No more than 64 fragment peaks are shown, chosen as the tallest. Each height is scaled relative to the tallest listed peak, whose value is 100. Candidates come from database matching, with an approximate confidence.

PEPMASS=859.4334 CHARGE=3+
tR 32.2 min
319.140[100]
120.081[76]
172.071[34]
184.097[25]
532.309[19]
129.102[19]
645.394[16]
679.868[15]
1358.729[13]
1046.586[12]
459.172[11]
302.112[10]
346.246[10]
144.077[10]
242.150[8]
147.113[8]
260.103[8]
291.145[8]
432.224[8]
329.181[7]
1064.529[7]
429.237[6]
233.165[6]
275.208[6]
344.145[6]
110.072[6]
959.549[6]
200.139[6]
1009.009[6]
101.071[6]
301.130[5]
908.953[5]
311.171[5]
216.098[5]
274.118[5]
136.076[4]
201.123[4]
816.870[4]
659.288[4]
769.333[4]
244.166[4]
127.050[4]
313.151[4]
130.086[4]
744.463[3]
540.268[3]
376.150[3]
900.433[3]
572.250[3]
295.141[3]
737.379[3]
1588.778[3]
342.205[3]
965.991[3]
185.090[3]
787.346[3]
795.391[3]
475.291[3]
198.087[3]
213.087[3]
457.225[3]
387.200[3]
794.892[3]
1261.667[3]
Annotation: y_1 +K = 147.11; y_2 +K = 275.21; y_3 +A = 346.25; y_4 +E = 475.29; y_5 +G = 532.31; y_6 +L = 645.39; y_7 +V = 744.46; y_9 +TN = 959.55; y_10 +S = 1046.59; y_12 +SQ = 1261.67; y_13 +P = 1358.73; y_13(2+) = 679.87; y_14(2+) +D = 737.38; y_15 +D = 1588.78; y_15(2+) = 794.89; y_16(2+) +K[+100.0160] = 908.95; y_18(2+) +SL = 1009.01; b_2 +NG = 172.07; b_3 +F = 319.14; b_4 +I = 432.22; y_1-H2O = 129.10; y_1-NH3 = 130.09; y_16-NH3(2+) = 900.43; y_19-NH3(2+) = 1064.53; b_3-H2O = 301.13; b_3-NH3 = 302.11; a_2 = 144.08; a_3 = 291.15; internal-QS-H2O = 198.09; internal-AK = 200.14; internal-SL = 201.12; internal-DP = 213.09; internal-QS = 216.10; internal-IQ = 242.15; internal-PSQ-H2O = 295.14; internal-IQS-H2O = 311.17; internal-PSQ = 313.15; internal-IQS = 329.18; internal-LK[+100.0160] = 342.21; internal-K[+100.0160]D = 344.15; internal-SLK[+100.0160] = 429.24; internal-K[+100.0160]DD = 459.17; immonium Q = 101.07; immonium F = 120.08; y_15(2+) isotope = 795.39
Sequence: NGFIQSLK[+100.0160]DDPSQSTNVLGEAKK, 0.99
Chemical formula: C110H178N30O41
Intensity explained: 83%
Taxon: Staphylococcus aureus
Order not fixed by the main ion series: N1-G2, S6-L7, S12-Q13, T15-N16

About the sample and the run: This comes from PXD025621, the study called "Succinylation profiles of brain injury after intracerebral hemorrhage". Material from Mus musculus was analysed. Sample details: strain: C57BL/6; material: brain tissue; treatment: sham (saline injection); time: 3 days after surgery; extract: succinyllysine-enriched peptides. Digestion enzyme: trypsin. Data were collected with HCD fragmentation on Q Exactive HF.